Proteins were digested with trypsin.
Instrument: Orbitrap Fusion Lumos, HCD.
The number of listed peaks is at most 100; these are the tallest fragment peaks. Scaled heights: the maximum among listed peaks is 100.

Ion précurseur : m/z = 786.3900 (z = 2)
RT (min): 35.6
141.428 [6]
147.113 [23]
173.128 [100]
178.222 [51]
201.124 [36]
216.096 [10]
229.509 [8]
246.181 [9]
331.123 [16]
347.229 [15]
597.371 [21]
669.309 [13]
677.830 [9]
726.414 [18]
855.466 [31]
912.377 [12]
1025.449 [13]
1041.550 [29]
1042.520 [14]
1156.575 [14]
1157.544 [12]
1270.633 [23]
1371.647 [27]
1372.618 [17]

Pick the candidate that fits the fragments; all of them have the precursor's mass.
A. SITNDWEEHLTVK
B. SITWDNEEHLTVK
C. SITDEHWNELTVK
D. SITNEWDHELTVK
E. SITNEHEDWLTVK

A - SITNDWEEHLTVK. Ion types: b and y; matched: 10 for A, 8 for B, 5 for C, 7 for D and 6 for E.

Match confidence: 0.99
Ions assigned: 147.113 is y1, 173.128 is a2, 201.124 is b2, 216.096 is int(TN), 246.181 is y2, 331.123 is int(TND), 347.229 is y3, 597.371 is y5, 726.414 is y6, 855.466 is y7, 1041.550 is y8, 1156.575 is y9, 1371.647 is y11